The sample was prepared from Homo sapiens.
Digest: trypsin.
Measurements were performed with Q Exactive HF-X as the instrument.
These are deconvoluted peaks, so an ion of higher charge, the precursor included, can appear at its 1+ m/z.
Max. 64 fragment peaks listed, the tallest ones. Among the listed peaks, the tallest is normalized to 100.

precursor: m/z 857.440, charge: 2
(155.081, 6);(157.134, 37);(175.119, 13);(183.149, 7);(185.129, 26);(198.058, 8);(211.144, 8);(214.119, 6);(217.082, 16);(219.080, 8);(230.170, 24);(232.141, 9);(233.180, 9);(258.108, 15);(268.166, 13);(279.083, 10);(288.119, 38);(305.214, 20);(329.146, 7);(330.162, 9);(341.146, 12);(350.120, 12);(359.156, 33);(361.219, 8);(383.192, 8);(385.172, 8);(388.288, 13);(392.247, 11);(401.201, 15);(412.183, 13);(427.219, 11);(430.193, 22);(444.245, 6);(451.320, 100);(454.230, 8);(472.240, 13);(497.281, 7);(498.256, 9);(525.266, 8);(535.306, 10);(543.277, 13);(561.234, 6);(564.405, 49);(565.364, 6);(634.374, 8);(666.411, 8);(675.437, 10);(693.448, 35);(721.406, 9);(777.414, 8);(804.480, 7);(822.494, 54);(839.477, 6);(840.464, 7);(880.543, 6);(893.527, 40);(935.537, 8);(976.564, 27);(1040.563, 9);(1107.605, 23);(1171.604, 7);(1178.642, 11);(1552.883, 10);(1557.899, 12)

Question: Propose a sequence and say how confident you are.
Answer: AITDAAMM[+15.9949]AEELK[+304.2071]
Chance of being right: 0.95

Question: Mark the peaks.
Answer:
a(2) 157.13
b(2) 185.13
int(TD) 217.08
int(M[+15.9949]A) 219.08
int(DAA) 258.11
b(3)-H2O 268.17
int(MM[+15.9949]) 279.08
int(TDA) 288.12
intact tag 305.21
int(AMM[+15.9949]) 350.12
int(TDAA) 359.16
b(4)-H2O 383.19
b(4) 401.20
a(5) 444.25
y(1) 451.32
b(5)-H2O 454.23
b(5) 472.24
b(6)-H2O 525.27
b(6) 543.28
y(2) 564.41
y(3)-H2O 675.44
y(3) 693.45
y(4)-H2O 804.48
y(4) 822.49
y(5) 893.53
y(6)-CH4SO 976.56
y(6) 1040.56
y(7)-CH4SO 1107.61
y(7) 1171.60
y(8)-CH4SO 1178.64

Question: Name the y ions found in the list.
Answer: y1, y2, y3, y4, y5, y6 and y7.

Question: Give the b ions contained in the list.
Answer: b2, b4, b5 and b6.